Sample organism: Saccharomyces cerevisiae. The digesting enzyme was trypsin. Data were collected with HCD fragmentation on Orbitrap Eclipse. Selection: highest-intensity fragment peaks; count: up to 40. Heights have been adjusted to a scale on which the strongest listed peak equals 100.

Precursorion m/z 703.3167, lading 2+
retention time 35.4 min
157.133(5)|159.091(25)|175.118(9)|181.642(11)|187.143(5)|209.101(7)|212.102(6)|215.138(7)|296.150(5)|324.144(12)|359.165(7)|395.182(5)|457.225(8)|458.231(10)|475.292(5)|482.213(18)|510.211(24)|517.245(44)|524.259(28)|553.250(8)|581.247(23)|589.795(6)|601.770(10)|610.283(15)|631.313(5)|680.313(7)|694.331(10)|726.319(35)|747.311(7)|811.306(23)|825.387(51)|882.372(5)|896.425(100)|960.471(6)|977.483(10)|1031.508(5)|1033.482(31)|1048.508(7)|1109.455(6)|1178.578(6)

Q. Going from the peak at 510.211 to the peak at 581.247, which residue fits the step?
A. Observed difference: 71.036. Matching residue: alanine (A). Residue mass: 71.037.

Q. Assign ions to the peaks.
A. 175.12 = y1 +R, 524.26 = y3 +YW, 726.32 = y5 +SD, 825.39 = y6 +V, 896.43 = y7 +A, 1033.48 = y8 +H, 517.25 = y8^2+, 610.28 = y9^2+ +W, 510.21 = b4, 581.25 = b5 +A, 680.31 = b6 +V, 882.37 = b8 +SD, 601.77 = y9-NH3^2+, 482.21 = a4, 553.25 = a5, 209.10 = internal-HA, 296.15 = internal-WH-CO, 324.14 = internal-WH, 395.18 = internal-WHA, 159.09 = imm. W

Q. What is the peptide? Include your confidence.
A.
1. GEWHAVSDYWR, probability 0.99